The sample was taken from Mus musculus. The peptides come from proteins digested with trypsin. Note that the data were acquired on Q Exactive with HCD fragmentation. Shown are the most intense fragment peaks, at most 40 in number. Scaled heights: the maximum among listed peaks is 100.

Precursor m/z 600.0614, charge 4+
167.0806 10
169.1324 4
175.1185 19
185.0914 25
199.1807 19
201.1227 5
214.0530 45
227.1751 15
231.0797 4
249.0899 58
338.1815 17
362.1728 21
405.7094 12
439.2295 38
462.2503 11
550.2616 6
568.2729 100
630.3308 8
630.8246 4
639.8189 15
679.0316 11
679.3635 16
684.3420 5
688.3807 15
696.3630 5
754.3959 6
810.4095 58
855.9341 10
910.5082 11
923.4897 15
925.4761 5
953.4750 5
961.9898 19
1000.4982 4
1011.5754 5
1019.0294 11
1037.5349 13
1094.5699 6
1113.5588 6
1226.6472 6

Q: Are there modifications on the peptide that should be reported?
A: Yes, as follows: oxidation on M2 and a diglycine remnant of ubiquitin on K15.

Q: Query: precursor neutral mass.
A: It is 2396.216 Da, since (m/z − 1.00728) × 4 gives that value.

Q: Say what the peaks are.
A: 175.1185 -> y1, 185.0914 -> b2-CH4SO, 199.1807 -> int. LL-CO, 227.1751 -> int. LL, 231.0797 -> b2-H2O, 249.0899 -> b2, 338.1815 -> y2, 362.1728 -> b3, 405.7094 -> y5^2, 439.2295 -> y3, 462.2503 -> y6^2, 550.2616 -> y4-H2O, 568.2729 -> y4, 630.3308 -> b11^2, 688.3807 -> b6, 810.4095 -> y5, 923.4897 -> y6, 953.4750 -> y15-NH3^2, 961.9898 -> y15^2, 1037.5349 -> y7

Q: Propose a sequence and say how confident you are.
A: TM(+15.99)LLGRPPFETTNLK(+114.04)ETYR, confident

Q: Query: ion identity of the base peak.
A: The ion y4 accounts for m/z 568.2729: the last 4 residues (ETYR), charge 1+.